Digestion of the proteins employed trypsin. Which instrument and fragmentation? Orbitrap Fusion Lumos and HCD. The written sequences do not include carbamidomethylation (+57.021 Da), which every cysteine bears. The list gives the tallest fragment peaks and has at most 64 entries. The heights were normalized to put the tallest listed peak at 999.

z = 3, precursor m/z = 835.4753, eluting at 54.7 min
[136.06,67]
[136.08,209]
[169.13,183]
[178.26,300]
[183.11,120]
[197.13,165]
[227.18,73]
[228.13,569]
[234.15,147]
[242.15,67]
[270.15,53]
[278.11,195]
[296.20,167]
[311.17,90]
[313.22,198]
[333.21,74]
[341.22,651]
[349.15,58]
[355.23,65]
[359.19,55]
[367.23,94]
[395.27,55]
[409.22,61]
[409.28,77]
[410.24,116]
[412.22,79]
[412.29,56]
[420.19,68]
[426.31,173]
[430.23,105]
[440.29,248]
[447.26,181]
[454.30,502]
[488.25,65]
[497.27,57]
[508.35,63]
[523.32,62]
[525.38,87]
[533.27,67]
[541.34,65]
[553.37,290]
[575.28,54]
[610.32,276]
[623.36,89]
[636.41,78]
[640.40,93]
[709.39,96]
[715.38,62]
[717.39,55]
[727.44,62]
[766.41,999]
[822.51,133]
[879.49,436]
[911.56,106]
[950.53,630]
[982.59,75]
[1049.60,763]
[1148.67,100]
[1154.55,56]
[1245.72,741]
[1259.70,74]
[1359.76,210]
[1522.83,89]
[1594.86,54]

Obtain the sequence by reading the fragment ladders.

For the precursor at m/z 835.4753 in charge state 3+, the neutral mass is 2503.404 Da.

The y-ion series, read from the C-terminus, with a start of 19.018 (water plus a proton):
y2 234.15: +215.13 = a gap that may be K + S (this step gives no order)
y3 333.21: +99.06 = V
y4 447.26: +114.05 = N
y5 610.32: +163.06 = Y
y6 709.39: +99.07 = V
y7 766.41: +57.02 = G
y8 879.49: +113.08 = L/I
y9 950.53: +71.04 = A
y10 1049.60: +99.07 = V
y11 1148.67: +99.07 = V
y12 1245.72: +97.05 = P
y13 1359.76: +114.04 = N
y14 1522.83: +163.07 = Y
Remainder from the last y ion to MH+: 981.58 = a gap (residues unknown)

Take a proton (1.007) as the start and read the b series from the N-terminus:
b 228.13: +227.12 = a gap that may be A + R, or L/I + N, or Q + V (this step gives no order)
b 341.22: +113.09 = L/I
b 454.30: +113.08 = L/I
b 553.37: +99.07 = V
b 640.40: +87.03 = S
b 727.44: +87.04 = S
b 911.56: +184.12 = a gap that may be A + L/I (this step gives no order)
b 982.59: +71.03 = A
b 1259.70: +277.11 = a gap that may be N + Y (this step gives no order)

From these steps alone: [227.12 Da]LLVSS[184.12 Da]AYNPVVALGVYNV[215.13 Da]. Leu and Ile weigh the same, so both are written L.

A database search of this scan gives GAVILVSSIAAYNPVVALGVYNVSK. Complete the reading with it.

227.12: GAV, 227.127 by calculation
184.12: IA, 184.121 by calculation
215.13: SK, 215.127 by calculation
Its calculated mass is 2503.405 Da, and the precursor gives 2503.404.

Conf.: confident
Fragment annotation: y7 at 766.41, y10 at 1049.60, y12 at 1245.72, b4 at 341.22, y9 at 950.53, b3 at 228.13, b5 at 454.30, y8 at 879.49, b6 at 553.37, y5 at 610.32, y13 at 1359.76, immonium Y at 136.08, a4 at 313.22, int YN at 278.11, int PV-28 at 169.13, y4 at 447.26, a5 at 426.31, int PVV at 296.20, int PV at 197.13, y2 at 234.15, b9-18 at 822.51, int NPVV at 410.24, b10 at 911.56, y4-17 at 430.23, y11 at 1148.67, y6 at 709.39, int PVVA at 367.23, b7 at 640.40, int NPV at 311.17, y12^2 at 623.36, y14 at 1522.83, a6 at 525.38, b11 at 982.59, y3 at 333.21, b13 at 1259.70, int IL at 227.18, int AAYN at 420.19, int ALG at 242.15, b8 at 727.44, int AYN at 349.15, int SSIA at 359.19